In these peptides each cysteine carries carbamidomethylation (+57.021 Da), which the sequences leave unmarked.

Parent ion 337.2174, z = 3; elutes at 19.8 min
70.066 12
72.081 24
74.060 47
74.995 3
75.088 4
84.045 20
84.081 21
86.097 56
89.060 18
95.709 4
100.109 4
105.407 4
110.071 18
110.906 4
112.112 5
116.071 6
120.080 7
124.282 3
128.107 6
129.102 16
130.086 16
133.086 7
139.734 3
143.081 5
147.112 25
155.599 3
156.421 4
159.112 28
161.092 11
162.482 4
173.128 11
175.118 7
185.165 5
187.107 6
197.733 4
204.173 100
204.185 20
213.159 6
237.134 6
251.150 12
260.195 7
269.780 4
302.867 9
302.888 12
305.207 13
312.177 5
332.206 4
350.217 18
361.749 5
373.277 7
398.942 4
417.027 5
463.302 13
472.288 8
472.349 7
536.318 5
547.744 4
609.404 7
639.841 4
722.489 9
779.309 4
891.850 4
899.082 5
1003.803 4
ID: TSVLHVLIK
Reliability: very strong, 99%
Precursor mass error: -2.8 ppm | Bond coverage: 6 of 8 | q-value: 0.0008 | Protein match: Pyruvate dehydrogenase phosphatase regulatory subunit, mitochondrial (Pdpr, Q7TSQ8) | Position in protein: 209-217 | Organism: Mus musculus | Measured neutral mass: 1008.630 Da | Order not shown by the fragments: T1-V3
Ion assignments: 147.112 = y1+ +K, 74.060 = y1++, 260.195 = y2+ +I, 373.277 = y3+ +L, 472.349 = y4+ +V, 609.404 = y5+ +H, 305.207 = y5++, 722.489 = y6+ +L, 361.749 = y6++, 129.102 = y1-H2O+, 130.086 = y1-NH3+, 161.092 = a2+, 350.217 = internal VLH, 463.302 = internal LHVL, 72.081 = imm(V), 84.081 = imm(K-NH3), 86.097 = imm(L/I), 110.071 = imm(H)

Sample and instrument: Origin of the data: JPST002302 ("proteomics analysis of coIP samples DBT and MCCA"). The sample material stems from Mus musculus. Recorded for this sample: genotype: wild type; treatment: anti-MCCA antibody pull-down. Protein digestion was performed with trypsin. Spectra were recorded on Q Exactive using HCD fragmentation.